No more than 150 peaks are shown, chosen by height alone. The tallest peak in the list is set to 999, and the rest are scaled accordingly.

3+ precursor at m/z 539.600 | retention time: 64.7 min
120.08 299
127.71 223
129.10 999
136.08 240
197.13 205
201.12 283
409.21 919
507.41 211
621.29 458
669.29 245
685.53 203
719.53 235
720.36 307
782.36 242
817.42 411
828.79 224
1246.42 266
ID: EDEAGKGLPVEDVMK (60%); or none of these (40%)
Peak identities:
129.10 y1-H2O
197.13 int(PV)
409.21 y7^2
621.29 y5
669.29 b7-H2O
720.36 y6
782.36 b8-H2O
817.42 y7

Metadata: Species in the dataset: Escherichia coli and Bacillus subtilis subsp. subtilis 6051-HGW. The sample: strain: ATCC 6051; material: cells; medium: Bacillus minimal medium with glucose; treatment: glucose-2-13C labeling; dose: 0% 13C2 glucose (natural abundance). The peptides come from proteins digested with trypsin. Recorded with HCD fragmentation (instrument: Q Exactive Plus).